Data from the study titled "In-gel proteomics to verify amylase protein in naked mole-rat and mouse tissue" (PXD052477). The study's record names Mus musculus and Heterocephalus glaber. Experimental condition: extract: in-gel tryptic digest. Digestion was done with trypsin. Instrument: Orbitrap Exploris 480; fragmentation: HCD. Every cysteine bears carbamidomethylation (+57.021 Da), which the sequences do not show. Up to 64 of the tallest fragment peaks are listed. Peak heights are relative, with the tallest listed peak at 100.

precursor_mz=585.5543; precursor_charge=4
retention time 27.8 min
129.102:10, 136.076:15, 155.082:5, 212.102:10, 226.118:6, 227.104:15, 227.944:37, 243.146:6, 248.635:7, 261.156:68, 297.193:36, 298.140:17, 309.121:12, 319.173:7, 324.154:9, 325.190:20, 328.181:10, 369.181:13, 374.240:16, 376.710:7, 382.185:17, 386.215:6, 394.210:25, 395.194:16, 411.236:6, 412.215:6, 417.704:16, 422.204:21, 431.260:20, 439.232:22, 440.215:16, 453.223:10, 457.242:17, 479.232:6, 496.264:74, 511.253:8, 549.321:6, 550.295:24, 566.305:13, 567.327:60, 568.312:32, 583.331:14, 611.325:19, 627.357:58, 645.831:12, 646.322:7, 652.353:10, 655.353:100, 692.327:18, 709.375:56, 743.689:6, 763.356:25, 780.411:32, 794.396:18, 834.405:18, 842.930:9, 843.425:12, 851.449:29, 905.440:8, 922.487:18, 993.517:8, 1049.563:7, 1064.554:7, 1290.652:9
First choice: SRAAPTAPPEAPEAAAAAGGVPSHR
Assignment confidence: near certain, 99%
Theoretical neutral mass: 2338.1778 Da
Precursor error: +4.4 ppm
Share of listed intensity explained: 47%
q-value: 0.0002
Measured neutral mass: 2338.188 Da
Order not shown by the fragments: S1-A4, P5-A7, P9-A11, P12-E13, G20-V21, P22-R25
Fragment ions: 248.635 = y4^2, 298.140 = internal PEA, 319.173 = b7-H2O^2, 324.154 = internal PPE, 328.181 = b7^2, 376.710 = b8^2, 382.185 = y3-NH3, 386.215 = b4, 395.194 = internal APPE, 440.215 = internal PEAAA, 479.232 = y4-NH3, 496.264 = y4, 511.253 = internal PEAAAA, 566.305 = b6-H2O, 627.357 = a7, 645.831 = y14^2, 652.353 = y6, 655.353 = b7, 709.375 = y7, 780.411 = y8, 794.396 = y17^2, 842.930 = y18^2, 843.425 = y18^2+i, 851.449 = y9, 922.487 = y10, 993.517 = y11, 1064.554 = y12, 1290.652 = y14